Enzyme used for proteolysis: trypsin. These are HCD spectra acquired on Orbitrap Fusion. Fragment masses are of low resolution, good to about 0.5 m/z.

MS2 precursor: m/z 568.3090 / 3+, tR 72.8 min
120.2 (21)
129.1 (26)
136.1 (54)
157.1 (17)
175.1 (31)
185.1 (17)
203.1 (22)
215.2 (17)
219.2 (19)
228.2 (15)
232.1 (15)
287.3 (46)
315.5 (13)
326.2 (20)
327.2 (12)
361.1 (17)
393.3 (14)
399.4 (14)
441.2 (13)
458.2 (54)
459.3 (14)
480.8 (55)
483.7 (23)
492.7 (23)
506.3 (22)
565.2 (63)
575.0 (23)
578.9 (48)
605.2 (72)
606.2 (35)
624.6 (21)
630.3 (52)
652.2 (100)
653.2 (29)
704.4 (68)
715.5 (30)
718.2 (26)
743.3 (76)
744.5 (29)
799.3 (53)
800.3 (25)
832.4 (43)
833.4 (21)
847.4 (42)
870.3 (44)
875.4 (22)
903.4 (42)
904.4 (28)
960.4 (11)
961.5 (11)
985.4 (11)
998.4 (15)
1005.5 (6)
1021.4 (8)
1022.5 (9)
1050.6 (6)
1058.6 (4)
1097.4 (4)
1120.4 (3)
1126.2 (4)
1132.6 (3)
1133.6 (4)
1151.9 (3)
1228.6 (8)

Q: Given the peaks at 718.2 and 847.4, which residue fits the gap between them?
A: gap=129.2; residue=glutamate (E); residue mass=129.0

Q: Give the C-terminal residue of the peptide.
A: R, that is, arginine.

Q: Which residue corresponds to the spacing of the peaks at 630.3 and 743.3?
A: The gap amounts to 113.0; the matching residue is leucine or isoleucine (L/I) at residue mass 113.1.

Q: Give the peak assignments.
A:
175.1 → y1
361.1 → y2
458.2 → y3
718.2 → y5
847.4 → y6
960.4 → y7
480.8 → y7++
136.1 → b2++
287.3 → b5++
630.3 → b6
743.3 → b7
985.4 → b9
1132.6 → b10
157.1 → y1-H2O
441.2 → y3-NH3
1228.6 → b11-NH3
129.1 → a1
459.3 → y3 isotope
744.5 → b7 isotope

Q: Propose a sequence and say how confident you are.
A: RLATMGLIEM[Oxidation]IPWR, 0.99